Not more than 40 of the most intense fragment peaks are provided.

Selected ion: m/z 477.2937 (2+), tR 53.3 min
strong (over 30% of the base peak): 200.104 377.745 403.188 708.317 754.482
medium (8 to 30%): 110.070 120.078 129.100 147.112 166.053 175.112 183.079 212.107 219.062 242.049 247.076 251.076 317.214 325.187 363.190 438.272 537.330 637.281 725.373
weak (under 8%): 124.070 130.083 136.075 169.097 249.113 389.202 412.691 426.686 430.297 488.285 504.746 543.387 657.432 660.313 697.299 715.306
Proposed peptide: AQPNLIVAK 99%
Molecular formula: C43H76N12O12
Intensity explained: 44%
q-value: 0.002
Organism: Heligmosomoides polygyrus
Measured neutral mass: 952.573 Da
Annotation: 147.112 is y1, 183.079 is b2-17, 200.104 is b2, 317.214 is y3, 325.187 is internal PNL, 377.745 is y7^2, 430.297 is y4, 438.272 is internal PNLI, 543.387 is y5, 657.432 is y6, 754.482 is y7

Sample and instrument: The sample under study is from Heligmosomoides polygyrus bakeri. Experimental condition: material: excretory-secretory products; time: L4 stage (6 days post infection). Proteolytic enzyme: trypsin. The peptides were measured on LTQ Orbitrap Elite.